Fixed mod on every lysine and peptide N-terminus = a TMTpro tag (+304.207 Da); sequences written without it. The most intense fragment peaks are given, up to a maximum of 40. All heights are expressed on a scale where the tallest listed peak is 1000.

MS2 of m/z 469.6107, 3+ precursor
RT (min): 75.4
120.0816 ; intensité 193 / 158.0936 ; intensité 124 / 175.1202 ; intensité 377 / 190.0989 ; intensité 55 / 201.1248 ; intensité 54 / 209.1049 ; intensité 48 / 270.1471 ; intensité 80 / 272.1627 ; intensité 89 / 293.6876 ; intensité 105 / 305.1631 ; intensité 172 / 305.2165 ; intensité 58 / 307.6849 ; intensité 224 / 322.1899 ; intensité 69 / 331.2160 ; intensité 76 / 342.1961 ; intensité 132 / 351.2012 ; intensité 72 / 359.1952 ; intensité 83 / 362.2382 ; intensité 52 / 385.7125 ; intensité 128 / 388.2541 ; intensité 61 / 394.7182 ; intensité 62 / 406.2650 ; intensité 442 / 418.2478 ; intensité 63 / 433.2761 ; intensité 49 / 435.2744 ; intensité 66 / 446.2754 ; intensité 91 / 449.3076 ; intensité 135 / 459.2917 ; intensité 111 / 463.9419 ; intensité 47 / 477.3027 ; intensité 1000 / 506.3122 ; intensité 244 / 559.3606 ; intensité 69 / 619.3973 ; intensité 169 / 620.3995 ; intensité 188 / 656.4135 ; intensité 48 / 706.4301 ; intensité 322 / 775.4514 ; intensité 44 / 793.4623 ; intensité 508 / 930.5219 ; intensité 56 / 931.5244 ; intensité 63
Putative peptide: TAHSSLALFR, secure
Modifications: only the fixed ones
Formula: C57[13C]7H104N16[15N]2O17
Calculated monoisotopic mass: 1405.8002 Da
Share of listed intensity explained: 85%
Backbone bonds with an ion: 9 of 9
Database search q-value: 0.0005
Source protein: SPRY domain-containing protein 4 (Spryd4, Q91WK1)
Taxon: Mus musculus
Order not fixed by the main ion series: none
Peak identities: imm F (120.0816), y1-NH3 (158.0936), y1 (175.1202), SL internal (201.1248), AH internal (209.1049), SLA internal (272.1627), y2-NH3 (305.1631), cleaved tag (305.2165), b3^2 (307.6849), y2 (322.1899), b4-H2O^2 (342.1961), b4^2 (351.2012), SSLA internal (359.1952), b5-H2O^2 (385.7125), b5^2 (394.7182), b1 (406.2650), y3-NH3 (418.2478), y3 (435.2744), a2 (449.3076), b2-H2O (459.2917), b2 (477.3027), y4 (506.3122), y5 (619.3973), y6 (706.4301), y7-H2O (775.4514), y7 (793.4623), y8 (930.5219), y8 13C (931.5244)

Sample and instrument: The sample was sourced from Mus musculus. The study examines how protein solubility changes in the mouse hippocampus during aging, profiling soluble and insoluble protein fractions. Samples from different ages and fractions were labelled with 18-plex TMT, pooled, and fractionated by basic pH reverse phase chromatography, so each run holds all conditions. Recorded for this sample: run type: fraction series; material: hippocampus; fraction: 9. Enzymatic digestion was performed using trypsin. Instrument = Orbitrap Exploris 480; fragmentation = HCD.